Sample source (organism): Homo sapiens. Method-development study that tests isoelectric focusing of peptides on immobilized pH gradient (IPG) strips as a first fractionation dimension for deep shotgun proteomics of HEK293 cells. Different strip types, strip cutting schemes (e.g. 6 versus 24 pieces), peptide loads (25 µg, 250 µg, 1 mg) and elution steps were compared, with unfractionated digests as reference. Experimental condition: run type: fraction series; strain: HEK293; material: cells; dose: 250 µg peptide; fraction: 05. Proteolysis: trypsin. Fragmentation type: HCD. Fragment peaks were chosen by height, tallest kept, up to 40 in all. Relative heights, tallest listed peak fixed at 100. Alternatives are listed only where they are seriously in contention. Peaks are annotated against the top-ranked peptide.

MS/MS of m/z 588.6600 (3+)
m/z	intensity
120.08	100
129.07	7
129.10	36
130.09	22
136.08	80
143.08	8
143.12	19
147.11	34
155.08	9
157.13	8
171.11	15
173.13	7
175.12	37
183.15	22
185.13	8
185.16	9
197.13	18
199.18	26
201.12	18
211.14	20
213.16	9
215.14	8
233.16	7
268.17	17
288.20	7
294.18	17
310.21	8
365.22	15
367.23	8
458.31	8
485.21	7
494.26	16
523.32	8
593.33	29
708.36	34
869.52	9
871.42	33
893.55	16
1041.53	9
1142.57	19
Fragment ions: 120.08 imm F; 136.08 imm Y; 129.10 y1-18; 708.36 y6; 147.11 y1; 871.42 y7; 593.33 y5; 183.15 internal-PL-28; 130.09 y1-17; 211.14 internal-PL; 143.12 internal-LG-28; 1142.57 y10; 201.12 internal-VT; 294.18 y2; 268.17 internal-LGP; 893.55 b10; 494.26 y4; 365.22 y3; 171.11 internal-LG; 1041.53 y9; 213.16 internal-LV; 185.16 internal-LV-28; 155.08 internal-GP; 143.08 b2; 157.13 internal-AL-28; 310.21 internal-PLV; 367.23 internal-GPLV; 523.32 b6; 185.13 internal-AL; 173.13 internal-VT-28
ID: AALGPLVTGLYDVQ[Deamidated]AFK - 90%
Modified residues: deamidation on Q14 | Formula: C83H130N18O24 | Calculated monoisotopic mass: 1762.9505 Da | Precursor mass error: +4.3 ppm | Intensity explained: 83% | From protein: Uridine 5'-monophosphate synthase (UMPS, P11172) | Residues: 6-22 | Protein's organism: Homo sapiens